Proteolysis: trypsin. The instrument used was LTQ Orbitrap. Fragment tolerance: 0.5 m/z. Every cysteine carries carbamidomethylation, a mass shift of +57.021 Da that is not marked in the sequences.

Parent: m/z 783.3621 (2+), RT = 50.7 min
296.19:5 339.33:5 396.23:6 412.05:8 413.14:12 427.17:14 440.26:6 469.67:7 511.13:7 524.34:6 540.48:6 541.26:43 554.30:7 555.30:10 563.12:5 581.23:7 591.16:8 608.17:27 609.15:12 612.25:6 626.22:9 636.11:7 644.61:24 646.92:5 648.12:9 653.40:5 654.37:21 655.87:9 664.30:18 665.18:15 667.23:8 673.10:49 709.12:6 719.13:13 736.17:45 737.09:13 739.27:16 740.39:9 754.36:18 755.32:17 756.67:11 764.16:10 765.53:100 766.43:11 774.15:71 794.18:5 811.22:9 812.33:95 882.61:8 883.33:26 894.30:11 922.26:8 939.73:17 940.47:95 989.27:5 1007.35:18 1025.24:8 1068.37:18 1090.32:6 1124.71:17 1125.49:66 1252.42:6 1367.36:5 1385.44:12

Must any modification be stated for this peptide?
Yes, the peptide has a heavy SILAC label on R15.

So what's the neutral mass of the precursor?
With 1.00728 as the proton mass, (m/z − 1.00728) × 2 = 1564.710 Da.

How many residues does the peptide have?
Residue count: 15.

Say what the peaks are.
296.19 = y2 +DR[Label:13C(6)] | 427.17 = y3 +M | 541.26 = y4 +N | 654.37 = y5 +L | 812.33 = y7 +GT | 883.33 = y8 +A | 940.47 = y9 +G | 1068.37 = y10 +Q | 1125.49 = y11 +G | 563.12 = y11^2+ | 673.10 = y13^2+ +GY | 626.22 = b6 | 754.36 = b8 +GA | 811.22 = b9 +G | 1025.24 = b11 +TL | 1385.44 = b14 +NMD | 524.34 = y4-17 | 554.30 = y11-18^2+ | 608.17 = b6-18 | 736.17 = b8-18 | 894.30 = b10-18 | 1007.35 = b11-18 | 1252.42 = b13-18 | 1367.36 = b14-18 | 413.14 = a4 | 774.15 = parent-18^2+ | 737.09 = b8-18 13C

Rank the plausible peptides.
GYGYGQGAGTLNMDR[Label:13C(6)]
Probability correct: 99%